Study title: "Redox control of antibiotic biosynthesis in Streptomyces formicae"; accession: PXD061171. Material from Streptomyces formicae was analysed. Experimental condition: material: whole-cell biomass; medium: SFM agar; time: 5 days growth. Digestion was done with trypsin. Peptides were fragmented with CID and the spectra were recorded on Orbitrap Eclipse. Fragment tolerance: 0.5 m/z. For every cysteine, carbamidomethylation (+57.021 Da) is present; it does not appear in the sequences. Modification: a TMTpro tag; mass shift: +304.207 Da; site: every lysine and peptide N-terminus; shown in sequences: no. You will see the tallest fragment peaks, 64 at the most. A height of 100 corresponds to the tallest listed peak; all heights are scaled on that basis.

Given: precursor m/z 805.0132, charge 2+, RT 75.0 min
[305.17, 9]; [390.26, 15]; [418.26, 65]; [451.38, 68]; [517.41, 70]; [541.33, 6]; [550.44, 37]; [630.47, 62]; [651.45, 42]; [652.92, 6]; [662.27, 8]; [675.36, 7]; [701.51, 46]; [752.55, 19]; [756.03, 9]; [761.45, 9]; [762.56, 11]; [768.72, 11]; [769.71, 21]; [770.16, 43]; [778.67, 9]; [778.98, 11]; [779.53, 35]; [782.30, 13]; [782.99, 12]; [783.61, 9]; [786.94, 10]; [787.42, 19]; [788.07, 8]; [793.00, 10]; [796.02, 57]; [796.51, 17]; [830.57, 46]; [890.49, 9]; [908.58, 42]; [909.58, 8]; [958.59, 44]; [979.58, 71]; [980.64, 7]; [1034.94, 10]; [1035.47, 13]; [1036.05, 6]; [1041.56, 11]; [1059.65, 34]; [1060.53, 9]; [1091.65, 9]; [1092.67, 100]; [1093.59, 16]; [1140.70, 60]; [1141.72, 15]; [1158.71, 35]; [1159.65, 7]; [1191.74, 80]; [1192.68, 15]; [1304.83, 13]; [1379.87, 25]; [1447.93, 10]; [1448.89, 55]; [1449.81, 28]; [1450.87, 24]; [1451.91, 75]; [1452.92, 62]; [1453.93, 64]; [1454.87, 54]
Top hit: LVLAEQTVK
Conf.: confident
Modified residues: only the fixed ones
Calculated monoisotopic mass: 1608.0107 Da
Error: +0.7 ppm
Share of listed intensity explained: 61%
Bonds covered: 8 of 8
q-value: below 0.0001
Source protein: Two-component system response regulator (KY5_2456, A0A291Q7S4)
Protein positions: 184-192
Species: Streptomyces formicae
Neutral mass: 1608.012 Da
Marked peaks:
390.26,a1 or y4++
418.26,b1
451.38,y1
517.41,b2
550.44,y2
630.47,b3
651.45,y3
701.51,b4
761.45,y4-H2O
762.56,y4-NH3
779.53,y4
796.02,prec-H2O++
830.57,b5
890.49,y5-H2O
908.58,y5
909.58,y5 13C
958.59,b6
979.58,y6
980.64,y6 13C
1041.56,b7-H2O
1059.65,b7
1060.53,b7 13C
1092.67,y7
1093.59,y7 13C
1140.70,b8-H2O
1158.71,b8
1159.65,b8 13C
1191.74,y8
1192.68,y8 13C